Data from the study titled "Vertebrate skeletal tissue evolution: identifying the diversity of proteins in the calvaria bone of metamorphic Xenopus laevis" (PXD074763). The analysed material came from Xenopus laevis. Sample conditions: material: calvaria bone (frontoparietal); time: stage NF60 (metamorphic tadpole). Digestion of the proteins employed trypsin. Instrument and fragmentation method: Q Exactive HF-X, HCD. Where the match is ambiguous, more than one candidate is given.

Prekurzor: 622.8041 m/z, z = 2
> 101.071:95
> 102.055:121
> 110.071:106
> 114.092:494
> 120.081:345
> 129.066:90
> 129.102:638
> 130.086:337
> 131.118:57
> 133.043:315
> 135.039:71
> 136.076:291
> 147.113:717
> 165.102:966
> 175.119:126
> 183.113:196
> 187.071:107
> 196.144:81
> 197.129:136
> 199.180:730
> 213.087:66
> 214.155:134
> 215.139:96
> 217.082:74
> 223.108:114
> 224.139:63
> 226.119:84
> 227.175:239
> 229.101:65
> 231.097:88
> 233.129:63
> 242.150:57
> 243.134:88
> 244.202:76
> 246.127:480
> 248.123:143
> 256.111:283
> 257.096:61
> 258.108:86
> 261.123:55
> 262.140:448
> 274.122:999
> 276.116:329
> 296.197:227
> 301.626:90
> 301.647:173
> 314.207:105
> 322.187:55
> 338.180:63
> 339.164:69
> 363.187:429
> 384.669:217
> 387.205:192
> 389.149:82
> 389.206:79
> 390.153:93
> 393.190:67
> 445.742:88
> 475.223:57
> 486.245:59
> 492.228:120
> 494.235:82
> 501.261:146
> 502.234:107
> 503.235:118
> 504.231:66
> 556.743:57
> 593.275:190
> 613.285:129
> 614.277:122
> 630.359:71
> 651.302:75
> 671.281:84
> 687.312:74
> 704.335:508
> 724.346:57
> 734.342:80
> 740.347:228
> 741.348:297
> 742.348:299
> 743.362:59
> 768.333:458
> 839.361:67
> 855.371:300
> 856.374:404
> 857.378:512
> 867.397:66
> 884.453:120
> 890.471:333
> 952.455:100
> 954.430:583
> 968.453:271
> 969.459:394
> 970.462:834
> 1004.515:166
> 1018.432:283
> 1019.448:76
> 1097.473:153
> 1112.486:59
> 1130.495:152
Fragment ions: 199.180 (a2), 954.430 (y8-64), 704.335 (y6-64), 768.333 (y6), 136.076 (Imm-Y), 1018.432 (y8), 227.175 (b2), 296.197 (b3-18), 384.669 (y6^2+), 175.119 (y1), 314.207 (b3), 671.281 (y5), 393.190 (y3), 867.397 (y7-64)
Candidates:
1) LISYPYDM(+15.99)AR | medium
Observed mass: 1243.594 Da